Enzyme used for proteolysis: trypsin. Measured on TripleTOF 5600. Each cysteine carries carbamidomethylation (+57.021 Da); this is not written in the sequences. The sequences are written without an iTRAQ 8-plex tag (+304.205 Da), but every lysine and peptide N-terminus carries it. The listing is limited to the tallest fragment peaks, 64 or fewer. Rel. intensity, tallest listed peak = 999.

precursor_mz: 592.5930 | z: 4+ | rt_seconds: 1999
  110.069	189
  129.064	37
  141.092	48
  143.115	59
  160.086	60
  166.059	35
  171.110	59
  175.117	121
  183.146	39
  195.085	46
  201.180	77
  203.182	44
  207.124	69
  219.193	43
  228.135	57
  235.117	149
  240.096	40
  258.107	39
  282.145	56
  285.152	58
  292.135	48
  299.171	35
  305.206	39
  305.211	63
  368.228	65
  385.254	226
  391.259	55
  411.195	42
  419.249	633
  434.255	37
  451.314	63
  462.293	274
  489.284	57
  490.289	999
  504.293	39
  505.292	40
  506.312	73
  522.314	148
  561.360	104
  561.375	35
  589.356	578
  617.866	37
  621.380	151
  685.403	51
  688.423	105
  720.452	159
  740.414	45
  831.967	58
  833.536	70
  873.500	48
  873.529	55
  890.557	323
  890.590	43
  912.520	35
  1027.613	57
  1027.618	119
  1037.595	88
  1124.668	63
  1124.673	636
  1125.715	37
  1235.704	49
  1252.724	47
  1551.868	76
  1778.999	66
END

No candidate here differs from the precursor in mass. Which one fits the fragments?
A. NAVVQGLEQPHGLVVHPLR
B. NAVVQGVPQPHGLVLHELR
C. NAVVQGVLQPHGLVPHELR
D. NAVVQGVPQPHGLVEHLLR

It's A: NAVVQGLEQPHGLVVHPLR. Counting the matched b and y ions gives 17 for A, 8 for B, 8 for C and 8 for D.

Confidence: near certain, 99%
Fragment matches:
ion	m/z
b2	490.289
b1	419.249
b3	589.356
y8	890.557
a2	462.293
y3	385.254
Imm-H	110.069
y6	720.452
y5	621.380
int. PH	235.117
y4	522.314
y1	175.117
y9	1027.618
b4	688.423
a3	561.360
y14	1551.868
y7	833.536
int. PH-CO	207.124
y16	1778.999
y3-NH3	368.228
y10	1124.668
intact tag	305.211
y15-NH3^2+	831.967
int. VQG	285.152
int. VQ	228.135
y8-NH3	873.529
a1	391.259
y11-NH3	1235.704
b6	873.500
y11	1252.724
int. HG	195.085
y4-NH3	505.292
int. EQ-H2O	240.096
int. EQ	258.107
int. PHGLV	504.293
int. QGL	299.171